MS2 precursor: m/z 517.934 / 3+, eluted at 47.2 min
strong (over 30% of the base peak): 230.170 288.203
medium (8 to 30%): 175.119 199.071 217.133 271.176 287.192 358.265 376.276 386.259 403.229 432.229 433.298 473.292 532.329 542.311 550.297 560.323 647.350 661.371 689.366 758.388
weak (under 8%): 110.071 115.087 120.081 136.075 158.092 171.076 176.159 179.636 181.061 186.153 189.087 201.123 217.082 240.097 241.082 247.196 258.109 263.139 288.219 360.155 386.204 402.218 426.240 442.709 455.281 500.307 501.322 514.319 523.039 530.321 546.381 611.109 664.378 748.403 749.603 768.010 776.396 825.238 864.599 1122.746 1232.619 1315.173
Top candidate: (tmt)-GVSSESEPFN(deam)LR, probability 99%
Mods: a TMT 6/10/11-plex tag on the N-terminus and deamidation on N10
Backbone bonds with an ion: 11 of 11
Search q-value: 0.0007
Matched peaks: imm(F) = 120.081; y_1-NH3 = 158.092; y_1 = 175.119; SE-CO internal = 189.087; SE-H2O internal = 199.071; SE internal = 217.082; tag ion = 230.170; y_2-NH3 = 271.176; b_1 = 287.192; y_2 = 288.203; a_2 = 358.265; PFN(deam) internal = 360.155; y_3-NH3 = 386.204; b_2 = 386.259; y_3 = 403.229; b_3-H2O = 455.281; b_3 = 473.292; a_4 = 532.329; b_4-H2O = 542.311; y_4 = 550.297; b_4 = 560.323; y_5 = 647.350; a_5 = 661.371; b_5 = 689.366; a_6 = 748.403; b_6-H2O = 758.388; b_6 = 776.396

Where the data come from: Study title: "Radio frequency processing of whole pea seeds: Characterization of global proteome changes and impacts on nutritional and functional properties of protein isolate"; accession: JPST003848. The origin of the sample is Lathyrus oleraceus subsp. oleraceus. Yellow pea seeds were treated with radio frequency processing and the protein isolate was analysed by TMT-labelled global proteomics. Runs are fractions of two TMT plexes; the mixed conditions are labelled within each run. Sample conditions: material: seed protein isolate. Digested with trypsin. Fragmentation was carried out by HCD, with Q Exactive as the instrument.